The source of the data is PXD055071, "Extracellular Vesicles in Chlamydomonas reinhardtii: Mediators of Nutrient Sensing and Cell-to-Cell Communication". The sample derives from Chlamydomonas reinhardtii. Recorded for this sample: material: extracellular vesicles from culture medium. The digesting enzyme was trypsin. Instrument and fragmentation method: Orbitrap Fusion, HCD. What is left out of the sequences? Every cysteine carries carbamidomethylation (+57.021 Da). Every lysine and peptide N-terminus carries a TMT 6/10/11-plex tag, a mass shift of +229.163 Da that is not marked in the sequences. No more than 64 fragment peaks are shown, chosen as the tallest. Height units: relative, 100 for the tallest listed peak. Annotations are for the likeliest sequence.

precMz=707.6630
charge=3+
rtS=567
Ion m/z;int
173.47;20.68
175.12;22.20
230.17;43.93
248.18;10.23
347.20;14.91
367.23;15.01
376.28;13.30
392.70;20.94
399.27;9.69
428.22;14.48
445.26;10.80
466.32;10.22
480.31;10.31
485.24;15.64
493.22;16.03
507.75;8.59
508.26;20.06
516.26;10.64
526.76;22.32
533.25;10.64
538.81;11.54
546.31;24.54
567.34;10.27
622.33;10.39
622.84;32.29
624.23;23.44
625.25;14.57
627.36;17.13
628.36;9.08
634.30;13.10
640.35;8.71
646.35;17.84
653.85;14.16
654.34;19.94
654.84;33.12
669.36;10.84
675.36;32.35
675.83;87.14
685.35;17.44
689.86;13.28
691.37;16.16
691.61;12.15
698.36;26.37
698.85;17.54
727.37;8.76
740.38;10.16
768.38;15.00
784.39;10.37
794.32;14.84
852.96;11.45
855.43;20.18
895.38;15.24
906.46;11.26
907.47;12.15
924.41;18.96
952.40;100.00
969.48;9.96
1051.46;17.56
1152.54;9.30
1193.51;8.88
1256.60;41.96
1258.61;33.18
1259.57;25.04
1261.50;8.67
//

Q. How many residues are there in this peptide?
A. Peptide length = 17 residues.

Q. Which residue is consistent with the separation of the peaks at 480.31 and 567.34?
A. The match is serine (S): gap 87.03, residue mass 87.03.

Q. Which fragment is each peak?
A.
175.12	y1
230.17	whole tag
367.23	b1
392.70	b5²⁺
428.22	b6²⁺
480.31	b2
485.24	b7²⁺
526.76	b8-H2O²⁺
533.25	y4
567.34	b3
634.30	y5
727.37	b4
784.39	b5
794.32	y6
855.43	b6
895.38	y7
952.40	y8
969.48	b7
1051.46	y9

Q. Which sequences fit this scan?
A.
- HLSCGANTVGTCTTCPR	0.90